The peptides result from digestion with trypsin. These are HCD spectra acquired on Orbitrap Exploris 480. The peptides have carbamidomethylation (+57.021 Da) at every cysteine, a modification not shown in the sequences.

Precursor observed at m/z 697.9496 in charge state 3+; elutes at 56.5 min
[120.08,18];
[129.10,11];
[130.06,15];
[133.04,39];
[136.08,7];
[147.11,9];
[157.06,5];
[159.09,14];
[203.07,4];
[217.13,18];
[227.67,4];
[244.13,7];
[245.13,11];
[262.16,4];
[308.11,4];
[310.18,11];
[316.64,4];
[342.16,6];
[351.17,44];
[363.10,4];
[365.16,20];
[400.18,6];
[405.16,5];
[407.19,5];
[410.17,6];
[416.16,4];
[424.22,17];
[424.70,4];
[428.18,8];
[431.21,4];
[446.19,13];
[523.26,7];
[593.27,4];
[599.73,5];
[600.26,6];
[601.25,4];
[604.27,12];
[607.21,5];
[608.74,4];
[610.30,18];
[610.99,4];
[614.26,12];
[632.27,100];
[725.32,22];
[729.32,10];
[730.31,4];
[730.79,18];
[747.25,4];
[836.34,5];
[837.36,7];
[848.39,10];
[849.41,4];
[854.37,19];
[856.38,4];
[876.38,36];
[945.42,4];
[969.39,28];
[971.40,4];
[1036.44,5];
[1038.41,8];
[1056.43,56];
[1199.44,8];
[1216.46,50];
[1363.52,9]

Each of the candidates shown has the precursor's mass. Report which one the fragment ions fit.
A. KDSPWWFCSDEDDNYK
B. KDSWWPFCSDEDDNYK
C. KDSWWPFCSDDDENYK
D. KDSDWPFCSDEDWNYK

Candidate D, KDSDWPFCSDEDWNYK.

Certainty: 0.99
Labelled peaks: 120.08 is immonium F, 129.10 is y1-H2O, 133.04 is immonium C(cam), 136.08 is immonium Y, 147.11 is y1, 159.09 is immonium W, 203.07 is int. DS, 217.13 is int. PF-CO, 244.13 is b2, 245.13 is int. PF, 308.11 is int. FC, 310.18 is y2, 316.64 is b5++, 363.10 is int. CSD, 365.16 is b6++, 405.16 is int. PFC, 407.19 is y3-NH3, 416.16 is int. DWN, 424.22 is y3, 428.18 is b4-H2O, 446.19 is b4, 593.27 is y4-NH3, 599.73 is y9-H2O++, 604.27 is a5, 607.21 is int. PFCSD, 608.74 is y9++, 610.30 is y4, 614.26 is b5-H2O, 632.27 is b5, 725.32 is y5, 729.32 is b6, 730.79 is y11++, 848.39 is a7, 854.37 is y6, 876.38 is b7, 969.39 is y7, 1038.41 is y8-H2O, 1056.43 is y8, 1199.44 is y9-NH3, 1216.46 is y9, 1363.52 is y10